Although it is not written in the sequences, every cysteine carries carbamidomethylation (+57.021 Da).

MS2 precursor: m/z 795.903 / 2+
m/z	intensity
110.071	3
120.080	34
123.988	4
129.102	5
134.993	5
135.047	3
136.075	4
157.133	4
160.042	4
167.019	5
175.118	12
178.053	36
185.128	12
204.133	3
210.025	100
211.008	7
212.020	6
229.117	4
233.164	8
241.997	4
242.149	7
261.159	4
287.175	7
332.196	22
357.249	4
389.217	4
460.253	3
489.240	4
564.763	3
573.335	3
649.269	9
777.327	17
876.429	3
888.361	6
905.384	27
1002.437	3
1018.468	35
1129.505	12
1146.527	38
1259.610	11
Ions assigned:
imm(F)	120.08
a2	157.13
y1	175.12
b2	185.13
int. FI-CO	233.16
int. IQ	242.15
int. FI	261.16
b3	332.20
int. FIQ	389.22
int. AFIQ	460.25
y4	489.24
y9-H2O++	564.76
b5	573.34
y5	649.27
y6	777.33
y7-NH3	888.36
y7	905.38
y8	1018.47
y9-NH3	1129.51
y9	1146.53
y10	1259.61
What it could be:
- LAFIQLQQCAQDR (99%)
Chemical formula: C68H111N21O21S | From protein: Ly6/PLAUR domain-containing protein 3 (LYPD3, O95274) | Protein positions: 100-112 | Order not fixed by the main ion series: L1-A2, A10-D12

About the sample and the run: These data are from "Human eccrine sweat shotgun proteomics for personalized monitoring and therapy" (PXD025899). Species sampled: Homo sapiens. Conditions of this sample: material: eccrine sweat; clinical group: healthy. enzyme=trypsin. The mass spectrometer used for acquisition was Q Exactive Plus. Peaks come from MaxQuant's processed lists, in which most multiply charged fragments are given as 1+.